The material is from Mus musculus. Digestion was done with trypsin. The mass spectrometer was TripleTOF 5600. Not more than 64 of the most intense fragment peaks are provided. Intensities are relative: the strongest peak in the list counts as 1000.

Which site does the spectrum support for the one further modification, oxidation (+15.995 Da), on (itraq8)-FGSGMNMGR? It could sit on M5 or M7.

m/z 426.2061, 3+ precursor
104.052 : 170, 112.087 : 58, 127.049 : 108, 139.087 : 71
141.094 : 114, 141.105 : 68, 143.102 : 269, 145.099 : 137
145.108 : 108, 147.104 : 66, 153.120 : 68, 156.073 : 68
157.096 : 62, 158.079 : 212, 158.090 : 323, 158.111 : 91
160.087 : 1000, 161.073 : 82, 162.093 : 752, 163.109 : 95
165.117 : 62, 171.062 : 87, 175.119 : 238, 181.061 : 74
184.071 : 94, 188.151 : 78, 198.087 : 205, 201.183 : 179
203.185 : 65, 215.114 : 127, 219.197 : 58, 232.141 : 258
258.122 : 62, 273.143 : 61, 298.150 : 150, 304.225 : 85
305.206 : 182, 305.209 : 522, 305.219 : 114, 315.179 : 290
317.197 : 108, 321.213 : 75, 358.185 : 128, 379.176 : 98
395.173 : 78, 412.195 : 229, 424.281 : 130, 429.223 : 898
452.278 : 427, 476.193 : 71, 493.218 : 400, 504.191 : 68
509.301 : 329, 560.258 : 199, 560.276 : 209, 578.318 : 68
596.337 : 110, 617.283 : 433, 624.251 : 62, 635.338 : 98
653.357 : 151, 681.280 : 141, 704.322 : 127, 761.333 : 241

Site = M7; peptide = (itraq8)-FGSGMNM(ox)GR. y3 at 379.176 and y4 at 493.218 can be explained by M7 but not by M5.

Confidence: high
Fragment assignments: {"104.05": "M immonium", "112.09": "R-17 immonium", "158.09": "y1-17", "175.12": "y1", "215.11": "y2-17", "232.14": "y2", "315.18": "y3-64", "379.18": "y3", "424.28": "a1", "429.22": "y4-64", "452.28": "b1", "476.19": "y4-17", "493.22": "y4", "509.30": "b2", "560.26": "y5-64", "578.32": "b3-18", "596.34": "b3", "617.28": "y6-64", "624.25": "y5", "635.34": "b4-18", "653.36": "b4", "681.28": "y6", "761.33": "y8-64"}